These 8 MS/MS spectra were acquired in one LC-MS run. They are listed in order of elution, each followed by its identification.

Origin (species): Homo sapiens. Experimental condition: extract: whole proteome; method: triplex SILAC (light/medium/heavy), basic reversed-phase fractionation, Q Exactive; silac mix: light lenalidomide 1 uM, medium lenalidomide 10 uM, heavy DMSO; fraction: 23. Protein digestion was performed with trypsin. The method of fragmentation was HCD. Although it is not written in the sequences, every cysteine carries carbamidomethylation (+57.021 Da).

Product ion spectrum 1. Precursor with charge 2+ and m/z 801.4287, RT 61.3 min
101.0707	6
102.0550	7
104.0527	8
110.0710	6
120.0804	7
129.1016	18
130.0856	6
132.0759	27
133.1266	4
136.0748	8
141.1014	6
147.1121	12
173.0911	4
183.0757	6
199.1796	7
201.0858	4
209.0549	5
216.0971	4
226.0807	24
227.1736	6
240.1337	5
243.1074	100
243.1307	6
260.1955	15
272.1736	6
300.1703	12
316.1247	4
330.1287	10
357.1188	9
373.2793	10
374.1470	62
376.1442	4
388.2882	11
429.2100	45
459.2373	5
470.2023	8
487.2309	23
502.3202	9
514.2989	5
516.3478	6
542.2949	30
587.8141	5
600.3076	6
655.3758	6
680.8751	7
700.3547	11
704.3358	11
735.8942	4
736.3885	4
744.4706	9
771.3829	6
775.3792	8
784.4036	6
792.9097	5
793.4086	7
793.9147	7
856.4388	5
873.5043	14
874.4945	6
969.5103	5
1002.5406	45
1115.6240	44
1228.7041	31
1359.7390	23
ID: NQMLIEEEVQKLK - confident, 99%
Calculated monoisotopic mass: 1600.8494 Da; Precursor mass error: -4.1 ppm
What each peak is: y1 at 147.11 | y2 at 260.20 | y3 at 388.29 | y4 at 516.35 | y7 at 873.50 | y8 at 1002.54 | y9 at 1115.62 | y10 at 1228.70 | y11 at 1359.74 | b2 at 243.11 | b3 at 374.15 | b4 at 487.23 | y1-H2O at 129.10 | y1-NH3 at 130.09 | y12-NH3^2 at 735.89 | b2-NH3 at 226.08 | b3-NH3 at 357.12 | b4-NH3 at 470.20 | a4 at 459.24 | parent-NH3^2 at 792.91 | internal-LI-CO at 199.18 | internal-LI at 227.17 | internal-IE at 243.13 | imm. Q at 101.07 | imm. E at 102.06 | imm. M at 104.05 | parent-NH3^2 iso1 at 793.41 | parent-NH3^2 iso2 at 793.91

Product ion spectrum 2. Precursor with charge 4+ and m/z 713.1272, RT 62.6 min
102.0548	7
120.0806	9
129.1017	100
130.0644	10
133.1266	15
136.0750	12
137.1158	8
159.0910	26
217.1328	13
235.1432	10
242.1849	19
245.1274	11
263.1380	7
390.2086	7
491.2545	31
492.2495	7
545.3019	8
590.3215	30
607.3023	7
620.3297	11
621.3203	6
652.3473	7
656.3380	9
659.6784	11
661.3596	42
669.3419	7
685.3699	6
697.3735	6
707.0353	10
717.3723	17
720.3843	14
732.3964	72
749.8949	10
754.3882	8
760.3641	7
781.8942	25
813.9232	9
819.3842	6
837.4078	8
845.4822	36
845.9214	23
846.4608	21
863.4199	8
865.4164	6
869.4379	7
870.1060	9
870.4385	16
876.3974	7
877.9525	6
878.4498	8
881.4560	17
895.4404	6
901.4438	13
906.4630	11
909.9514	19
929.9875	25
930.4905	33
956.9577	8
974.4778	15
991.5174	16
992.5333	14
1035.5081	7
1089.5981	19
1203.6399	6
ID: LKSYENQKPPFDAKNPFLAAVTTNR - confident, 99%
Calculated monoisotopic mass: 2848.4872 Da; Precursor mass error: -2.6 ppm
What each peak is: y3 at 390.21 | y4 at 491.25 | y5 at 590.32 | y6 at 661.36 | y7 at 732.40 | y8 at 845.48 | y10 at 1089.60 | y10^2 at 545.30 | y11 at 1203.64 | y16^2 at 881.46 | y17^2 at 929.99 | y17^3 at 620.33 | y23^3 at 870.11 | b2 at 242.18 | b5 at 621.32 | b7 at 863.42 | b8 at 991.52 | internal-PF-CO at 217.13 | internal-PF at 245.13 | internal-PPFDAK at 656.34 | imm. E at 102.05 | imm. F at 120.08 | imm. Y at 136.08 | y23^3 iso1 at 870.44 | y17^2 iso1 at 930.49

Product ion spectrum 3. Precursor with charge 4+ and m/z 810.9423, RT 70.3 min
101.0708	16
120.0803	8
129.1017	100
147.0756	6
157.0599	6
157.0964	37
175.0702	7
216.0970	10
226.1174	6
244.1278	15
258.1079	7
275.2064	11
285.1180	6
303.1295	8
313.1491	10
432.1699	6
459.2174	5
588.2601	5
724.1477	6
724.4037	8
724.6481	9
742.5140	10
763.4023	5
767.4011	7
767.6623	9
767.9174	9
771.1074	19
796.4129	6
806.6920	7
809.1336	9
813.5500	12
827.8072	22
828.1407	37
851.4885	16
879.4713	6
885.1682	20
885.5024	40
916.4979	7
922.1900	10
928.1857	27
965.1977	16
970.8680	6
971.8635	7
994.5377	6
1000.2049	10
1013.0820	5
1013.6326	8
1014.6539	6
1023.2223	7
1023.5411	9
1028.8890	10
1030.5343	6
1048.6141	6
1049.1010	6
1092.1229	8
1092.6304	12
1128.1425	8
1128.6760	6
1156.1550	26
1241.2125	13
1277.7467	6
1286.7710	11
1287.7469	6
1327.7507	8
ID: GVSSQETAGIGASAHLVNFKGTDTVAGLALIKK - probable, 90%
Calculated monoisotopic mass: 3239.7514 Da; Precursor mass error: -3.5 ppm
What each peak is: y2 at 275.21 | y7 at 742.51 | y8 at 813.55 | y13 at 1286.77 | y19^2 at 1013.08 | y20^2 at 1048.61 | y21^2 at 1092.12 | y23^2 at 1156.16 | y23^3 at 771.11 | y25^2 at 1241.21 | y25^3 at 827.81 | y26^3 at 851.49 | y27^3 at 885.17 | y28^3 at 928.19 | y29^3 at 970.87 | y31^3 at 1028.89 | b2 at 157.10 | b3 at 244.13 | b5 at 459.22 | b6 at 588.26 | b3-H2O at 226.12 | b4-H2O at 313.15 | a2 at 129.10 | parent-NH3^4 at 806.69 | internal-SS-CO at 147.08 | internal-SS-H2O at 157.06 | internal-SS at 175.07 | internal-SQ at 216.10 | internal-QE at 258.11 | internal-SSQ-H2O at 285.12 | internal-SSQ at 303.13 | internal-SSQE at 432.17 | imm. Q at 101.07 | imm. F at 120.08 | y25^3 iso1 at 828.14 | y27^3 iso1 at 885.50 | y21^2 iso1 at 1092.63

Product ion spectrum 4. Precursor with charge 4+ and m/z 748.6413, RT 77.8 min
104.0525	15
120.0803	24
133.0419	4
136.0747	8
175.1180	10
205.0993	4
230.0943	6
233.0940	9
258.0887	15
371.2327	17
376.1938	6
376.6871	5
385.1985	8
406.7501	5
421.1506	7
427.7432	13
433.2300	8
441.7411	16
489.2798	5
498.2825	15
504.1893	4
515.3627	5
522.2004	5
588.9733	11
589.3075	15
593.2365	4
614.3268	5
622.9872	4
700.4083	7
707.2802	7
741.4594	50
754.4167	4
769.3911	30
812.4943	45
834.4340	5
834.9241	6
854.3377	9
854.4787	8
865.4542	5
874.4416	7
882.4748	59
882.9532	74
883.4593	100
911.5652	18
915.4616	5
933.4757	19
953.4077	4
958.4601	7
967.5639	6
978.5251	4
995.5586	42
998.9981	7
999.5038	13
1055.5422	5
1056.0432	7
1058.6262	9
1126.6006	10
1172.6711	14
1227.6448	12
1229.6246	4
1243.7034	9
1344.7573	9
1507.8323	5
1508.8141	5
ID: QLRAENGLLMTPCYTANFVAPEVLKR - confident, 99%
Calculated monoisotopic mass: 2990.5470 Da; Precursor mass error: -3.6 ppm
What each peak is: y1 at 175.12 | y4 at 515.36 | y6 at 741.46 | y6^2 at 371.23 | y7 at 812.49 | y7^2 at 406.75 | y8 at 911.57 | y9 at 1058.63 | y10 at 1172.67 | y11 at 1243.70 | y12 at 1344.76 | y13 at 1507.83 | y13^2 at 754.42 | y14^2 at 834.43 | y15^2 at 882.95 | y15^3 at 588.97 | y16^2 at 933.48 | y17^2 at 999.00 | y18^2 at 1055.54 | b7 at 769.39 | b7^2 at 385.20 | b8 at 882.47 | b8^2 at 441.74 | b9 at 995.56 | b9^2 at 498.28 | b10 at 1126.60 | b11 at 1227.64 | b11^2 at 614.33 | y15-NH3^2 at 874.44 | b7-H2O^2 at 376.19 | b7-NH3^2 at 376.69 | b8-NH3^2 at 433.23 | b9-NH3 at 978.53 | b9-H2O^2 at 489.28 | b17-H2O^2 at 958.46 | a8 at 854.48 | a9 at 967.56 | internal-MT-CO at 205.10 | internal-PC-CO at 230.09 | internal-MT at 233.09 | internal-PC at 258.09 | internal-PCY at 421.15 | internal-TPCY at 522.20 | internal-PCYTA at 593.24 | internal-PCYTAN at 707.28 | imm. M at 104.05 | imm. F at 120.08 | imm. C(cam) at 133.04 | imm. Y at 136.07 | y15^3 iso1 at 589.31 | y15^2 iso1 at 883.46 | y17^2 iso1 at 999.50 | y18^2 iso1 at 1056.04

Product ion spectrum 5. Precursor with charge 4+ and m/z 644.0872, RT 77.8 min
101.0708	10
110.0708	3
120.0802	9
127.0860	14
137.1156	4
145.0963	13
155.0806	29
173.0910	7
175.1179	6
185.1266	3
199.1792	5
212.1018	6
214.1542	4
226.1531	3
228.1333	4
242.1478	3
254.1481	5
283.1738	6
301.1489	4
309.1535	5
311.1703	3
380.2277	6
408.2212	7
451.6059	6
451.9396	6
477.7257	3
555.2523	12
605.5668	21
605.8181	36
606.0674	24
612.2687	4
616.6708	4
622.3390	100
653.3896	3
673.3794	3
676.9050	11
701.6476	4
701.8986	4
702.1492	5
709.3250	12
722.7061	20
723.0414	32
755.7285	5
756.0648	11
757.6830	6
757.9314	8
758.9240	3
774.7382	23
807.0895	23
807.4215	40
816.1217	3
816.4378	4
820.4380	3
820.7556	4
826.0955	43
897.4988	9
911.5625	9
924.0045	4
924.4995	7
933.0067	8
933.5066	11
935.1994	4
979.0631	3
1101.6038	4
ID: PGPGVWDPNWDRREPLSLINVR - probable, 90%
Calculated monoisotopic mass: 2572.3299 Da; Precursor mass error: -4.0 ppm
What each peak is: y1 at 175.12 | y8 at 911.56 | y11^2 at 676.91 | y11^3 at 451.61 | y15^2 at 933.01 | y15^3 at 622.34 | y17^3 at 722.71 | y18^3 at 755.73 | y19^3 at 774.74 | y20^3 at 807.09 | y20^4 at 605.57 | y21^3 at 826.10 | b2 at 155.08 | b4 at 309.15 | b5 at 408.22 | b7 at 709.33 | y15-H2O^2 at 924.00 | y15-NH3^2 at 924.50 | a2 at 127.09 | a5 at 380.23 | internal-PN at 212.10 | internal-IN at 228.13 | internal-PGV at 254.15 | internal-GPGV at 311.17 | internal-PGVWD at 555.25 | y11^3 iso1 at 451.94 | y20^4 iso1 at 605.82 | y20^4 iso2 at 606.07 | y17^3 iso1 at 723.04 | y18^3 iso1 at 756.06 | y20^3 iso1 at 807.42 | y15^2 iso1 at 933.51

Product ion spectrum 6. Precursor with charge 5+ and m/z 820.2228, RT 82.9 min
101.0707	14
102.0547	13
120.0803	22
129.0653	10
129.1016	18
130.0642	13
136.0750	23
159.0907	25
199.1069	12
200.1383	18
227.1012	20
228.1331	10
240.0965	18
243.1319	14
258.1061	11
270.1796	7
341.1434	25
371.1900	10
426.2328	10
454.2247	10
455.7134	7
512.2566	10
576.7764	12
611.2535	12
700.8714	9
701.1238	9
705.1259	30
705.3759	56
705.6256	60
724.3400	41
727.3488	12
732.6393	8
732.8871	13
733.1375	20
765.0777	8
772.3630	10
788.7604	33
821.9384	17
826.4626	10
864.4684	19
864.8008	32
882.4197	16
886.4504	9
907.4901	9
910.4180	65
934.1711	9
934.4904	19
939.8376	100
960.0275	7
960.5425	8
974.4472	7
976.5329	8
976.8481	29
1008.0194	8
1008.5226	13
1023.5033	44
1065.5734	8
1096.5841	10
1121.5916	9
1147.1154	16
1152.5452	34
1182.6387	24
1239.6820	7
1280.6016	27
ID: NIDHMLWLEQPENIATCIALRPYPKEEVGQYLKK - probable, 90%
Calculated monoisotopic mass: 4096.0914 Da; Precursor mass error: -3.4 ppm
What each peak is: y16^2 at 960.03 | y18^2 at 1096.58 | y19^2 at 1147.12 | y19^3 at 765.08 | y20^2 at 1182.64 | y20^3 at 788.76 | y21^3 at 826.46 | y22^3 at 864.47 | y23^3 at 907.49 | y24^3 at 939.84 | b2 at 228.13 | b5 at 611.25 | b6 at 724.34 | b7 at 910.42 | b7^2 at 455.71 | b8 at 1023.50 | b8^2 at 512.26 | b9 at 1152.55 | b9^2 at 576.78 | b10 at 1280.60 | y1-H2O at 129.10 | y12-NH3^2 at 732.89 | a2 at 200.14 | a7 at 882.42 | internal-PE-CO at 199.11 | internal-PE at 227.10 | internal-EQ-H2O at 240.10 | internal-LE at 243.13 | internal-EQ at 258.11 | internal-PEN at 341.14 | internal-LEQ at 371.19 | internal-PENI at 454.22 | imm. Q at 101.07 | imm. E at 102.05 | imm. Y at 136.08 | imm. W at 159.09 | y22^3 iso1 at 864.80

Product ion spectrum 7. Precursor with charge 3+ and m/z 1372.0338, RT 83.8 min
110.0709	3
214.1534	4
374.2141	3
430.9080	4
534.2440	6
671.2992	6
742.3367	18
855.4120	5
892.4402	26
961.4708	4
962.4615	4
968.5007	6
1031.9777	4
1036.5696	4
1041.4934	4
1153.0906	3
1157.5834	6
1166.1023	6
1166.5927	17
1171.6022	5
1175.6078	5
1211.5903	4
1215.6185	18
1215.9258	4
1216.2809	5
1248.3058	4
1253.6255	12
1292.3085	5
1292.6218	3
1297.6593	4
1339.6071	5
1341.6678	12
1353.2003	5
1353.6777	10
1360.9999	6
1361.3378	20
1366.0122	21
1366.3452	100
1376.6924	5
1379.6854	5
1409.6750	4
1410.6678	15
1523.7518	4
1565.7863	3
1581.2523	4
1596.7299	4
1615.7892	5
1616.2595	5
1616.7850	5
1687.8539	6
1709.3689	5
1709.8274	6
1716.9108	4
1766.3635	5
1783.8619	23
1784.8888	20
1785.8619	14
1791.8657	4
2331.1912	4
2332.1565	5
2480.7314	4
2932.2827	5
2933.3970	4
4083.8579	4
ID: QIDDILSVASVRPAVLQVECHPYLAQNELIAHCQAR - probable, 90%
Calculated monoisotopic mass: 4113.0888 Da; Precursor mass error: -2.2 ppm
What each peak is: y3 at 374.21 | y4 at 534.24 | y5 at 671.30 | y6 at 742.34 | y7 at 855.41 | y8 at 968.50 | y10 at 1211.59 | y12 at 1410.67 | y13 at 1523.75 | y15 at 1783.86 | y15^2 at 892.44 | y28^2 at 1615.79 | b21 at 2331.19 | b21^2 at 1166.10 | y17-H2O^2 at 1031.98 | b21-NH3^2 at 1157.58 | b25-NH3^2 at 1379.69 | a2 at 214.15 | parent-H2O^3 at 1366.01 | parent-NH3^3 at 1366.35 | imm. H at 110.07

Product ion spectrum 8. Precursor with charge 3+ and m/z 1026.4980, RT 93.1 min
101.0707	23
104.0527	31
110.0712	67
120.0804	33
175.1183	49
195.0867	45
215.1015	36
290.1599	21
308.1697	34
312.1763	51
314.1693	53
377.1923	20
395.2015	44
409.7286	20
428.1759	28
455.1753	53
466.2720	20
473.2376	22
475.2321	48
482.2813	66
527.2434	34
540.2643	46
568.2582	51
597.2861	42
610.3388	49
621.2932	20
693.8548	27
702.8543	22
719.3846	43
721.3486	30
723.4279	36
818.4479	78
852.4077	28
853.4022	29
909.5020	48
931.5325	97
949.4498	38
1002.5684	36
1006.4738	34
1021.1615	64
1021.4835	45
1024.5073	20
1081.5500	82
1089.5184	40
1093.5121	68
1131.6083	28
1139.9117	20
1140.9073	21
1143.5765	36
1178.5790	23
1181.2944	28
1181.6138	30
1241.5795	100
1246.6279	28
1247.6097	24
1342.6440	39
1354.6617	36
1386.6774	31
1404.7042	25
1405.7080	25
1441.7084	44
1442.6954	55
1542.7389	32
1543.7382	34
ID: HGLSPLNVIAEDGTMTSLCGDWLQGLHR - confident, 99%
Calculated monoisotopic mass: 3076.4859 Da; Precursor mass error: -4.4 ppm
What each peak is: y1 at 175.12 | y2 at 312.18 | y4 at 482.28 | y5 at 610.34 | y6 at 723.43 | y7 at 909.50 | y9 at 1081.55 | y10 at 1241.58 | y10^2 at 621.29 | y11 at 1354.66 | y12^2 at 721.35 | y13 at 1542.74 | b2 at 195.09 | b3 at 308.17 | b4 at 395.20 | b7 at 719.38 | b8 at 818.45 | b8^2 at 409.73 | b9 at 931.53 | b9^2 at 466.27 | b10 at 1002.57 | b11 at 1131.61 | b12 at 1246.63 | b14 at 1404.70 | b14^2 at 702.85 | b3-H2O at 290.16 | b4-H2O at 377.19 | b14-H2O^2 at 693.85 | b17-H2O^2 at 853.40 | internal-IAE at 314.17 | imm. Q at 101.07 | imm. M at 104.05 | imm. H at 110.07 | b14 iso1 at 1405.71 | y13 iso1 at 1543.74